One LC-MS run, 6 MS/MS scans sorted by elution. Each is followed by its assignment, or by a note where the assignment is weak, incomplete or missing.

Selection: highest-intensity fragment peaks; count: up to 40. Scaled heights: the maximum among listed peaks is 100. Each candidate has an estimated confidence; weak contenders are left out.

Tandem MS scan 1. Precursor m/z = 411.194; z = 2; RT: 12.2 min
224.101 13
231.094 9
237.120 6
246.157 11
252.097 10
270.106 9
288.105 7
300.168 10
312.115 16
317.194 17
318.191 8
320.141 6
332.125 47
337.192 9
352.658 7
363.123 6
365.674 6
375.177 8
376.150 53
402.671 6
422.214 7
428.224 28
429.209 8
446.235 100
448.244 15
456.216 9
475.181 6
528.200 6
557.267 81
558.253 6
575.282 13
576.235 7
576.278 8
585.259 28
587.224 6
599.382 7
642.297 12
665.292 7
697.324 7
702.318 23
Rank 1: T(-18.01)YEEAAR - good
Modified residues: dehydration on T1
Explained intensity: 52%
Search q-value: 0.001
From protein: Small ribosomal subunit protein uS4 (rpsD, B8H053)
Residues: 73-79
Observed mass: 820.373 Da
Residues the ladder does not order: T1-Y2, A6-R7
Peak assignments: 246.157 -> y2 | 300.168 -> y3-NH3 | 317.194 -> y3 | 376.150 -> b3 | 428.224 -> y4-H2O | 429.209 -> y4-NH3 | 446.235 -> y4 | 557.267 -> y5-H2O | 558.253 -> y5-NH3 | 575.282 -> y5 | 576.235 -> b5

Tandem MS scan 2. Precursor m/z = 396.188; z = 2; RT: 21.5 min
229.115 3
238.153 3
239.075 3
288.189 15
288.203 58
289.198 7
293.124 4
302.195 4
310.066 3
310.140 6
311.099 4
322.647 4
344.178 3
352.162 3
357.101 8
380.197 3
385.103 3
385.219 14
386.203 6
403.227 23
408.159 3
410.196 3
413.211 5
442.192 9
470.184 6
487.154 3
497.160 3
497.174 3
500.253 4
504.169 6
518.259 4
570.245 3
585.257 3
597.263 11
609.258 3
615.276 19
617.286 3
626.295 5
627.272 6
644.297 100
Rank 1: FGS(-18.01)DDLR - fair; alternatively FGSD(-18.01)DLR - speculative
Localization is not certain.
From protein: Acyl-CoA dehydrogenase, short-chain specific (CCNA_01412, A0A0H3C6G8)
Residues: 102-108
Observed mass: 790.361 Da
Peak assignments for the leading candidate: 229.115 -> internal-DL | 288.203 -> y2 | 322.647 -> y6^2 | 357.101 -> internal-GS(-18.01)DD | 385.219 -> y3-H2O | 386.203 -> y3-NH3 | 403.227 -> y3 | 500.253 -> y4-H2O | 504.169 -> b5 | 518.259 -> y4 | 570.245 -> y5-NH3 | 626.295 -> y6-H2O | 627.272 -> y6-NH3 | 644.297 -> y6

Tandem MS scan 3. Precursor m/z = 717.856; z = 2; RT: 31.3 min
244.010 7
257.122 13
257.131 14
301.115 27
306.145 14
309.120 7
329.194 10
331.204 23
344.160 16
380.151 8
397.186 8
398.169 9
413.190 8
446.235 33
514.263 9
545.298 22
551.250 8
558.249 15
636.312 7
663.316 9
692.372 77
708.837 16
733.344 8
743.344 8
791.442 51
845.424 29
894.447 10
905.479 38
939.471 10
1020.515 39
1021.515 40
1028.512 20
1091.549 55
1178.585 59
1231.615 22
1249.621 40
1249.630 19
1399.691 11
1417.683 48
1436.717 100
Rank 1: GQASAN(+0.98)NVFVDGVR - firm
Modified residues: deamidation on N6
Explained intensity: 62%
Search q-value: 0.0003
From protein: TonB-dependent receptor (CCNA_00028, A0A0H3C5S7)
Residues: 129-142
Observed mass: 1433.697 Da
Residues the ladder does not order: G1-Q2, G12-R14
Peak assignments: 257.122 -> b3 | 301.115 -> internal-AN(+0.98)N | 331.204 -> y3 | 344.160 -> b4 | 397.186 -> b5-H2O | 398.169 -> b5-NH3 | 446.235 -> y4 | 545.298 -> y5 | 692.372 -> y6 | 708.837 -> precursor-H2O^2 | 743.344 -> b8 | 791.442 -> y7 | 905.479 -> y8 | 1020.515 -> y9 | 1021.515 -> y9 13C | 1091.549 -> y10 | 1178.585 -> y11 | 1231.615 -> y12-H2O | 1249.621 -> y12

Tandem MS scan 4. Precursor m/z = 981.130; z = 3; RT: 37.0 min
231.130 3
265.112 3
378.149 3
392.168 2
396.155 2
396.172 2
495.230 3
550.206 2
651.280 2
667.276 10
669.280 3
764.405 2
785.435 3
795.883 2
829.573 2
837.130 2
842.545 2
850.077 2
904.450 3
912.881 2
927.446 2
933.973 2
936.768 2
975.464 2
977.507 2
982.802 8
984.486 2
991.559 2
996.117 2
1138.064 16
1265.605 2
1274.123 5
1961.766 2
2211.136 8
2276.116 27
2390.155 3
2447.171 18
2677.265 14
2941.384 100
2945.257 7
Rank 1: YTMVGDPSGQVTN(+0.98)NFEIM(+15.99)RPGVGLADR - speculative; alternatively YTMVGDPSGQVTNN(+0.98)FEIM(+15.99)RPGVGLADR - speculative; alternatively YTMVGDPSGQ(+0.98)VTNNFEIM(+15.99)RPGVGLADR - speculative
Localization is not certain.
Observed mass: 2940.368 Da
Peak assignments for the leading candidate: 378.149 -> b3-H2O | 396.155 -> b3 | 495.230 -> b4 | 667.276 -> b6 | 975.464 -> precursor-NH3^3 | 1138.064 -> y21^2 | 2390.155 -> y22 | 2447.171 -> y23 | 2677.265 -> y25 | 2941.384 -> precursor

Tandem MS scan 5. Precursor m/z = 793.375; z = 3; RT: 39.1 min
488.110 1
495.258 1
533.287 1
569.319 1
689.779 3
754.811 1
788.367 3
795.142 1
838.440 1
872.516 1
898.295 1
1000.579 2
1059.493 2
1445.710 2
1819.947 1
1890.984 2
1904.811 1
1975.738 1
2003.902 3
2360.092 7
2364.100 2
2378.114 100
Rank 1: C(+57.02)DN(-17.03)DATHTPVFHQVEGLVIDK - speculative
Observed mass: 2377.103 Da
Peak assignments: 488.110 -> b4 | 569.319 -> y10^2 | 689.779 -> b12^2 | 872.516 -> y8 | 898.295 -> b8 | 1000.579 -> y9 | 1819.947 -> y16 | 1890.984 -> y17 | 1904.811 -> b17 | 2003.902 -> b18 | 2378.114 -> precursor

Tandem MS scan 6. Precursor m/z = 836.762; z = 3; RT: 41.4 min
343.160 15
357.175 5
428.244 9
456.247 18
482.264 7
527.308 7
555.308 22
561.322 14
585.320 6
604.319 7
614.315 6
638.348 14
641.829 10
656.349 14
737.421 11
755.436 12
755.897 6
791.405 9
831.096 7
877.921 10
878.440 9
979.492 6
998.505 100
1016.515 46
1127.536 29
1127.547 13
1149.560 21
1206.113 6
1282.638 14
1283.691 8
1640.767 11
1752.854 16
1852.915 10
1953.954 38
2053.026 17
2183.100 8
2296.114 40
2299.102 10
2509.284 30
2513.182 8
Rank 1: no reliable match
Observed mass: 2507.264 Da

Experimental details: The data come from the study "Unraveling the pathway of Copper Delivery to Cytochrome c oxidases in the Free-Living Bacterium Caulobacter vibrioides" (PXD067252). Derived from Caulobacter vibrioides NA1000. The sample: strain: NA1000; material: whole cells. Enzymatic digestion was performed using trypsin. Instrument: timsTOF Pro.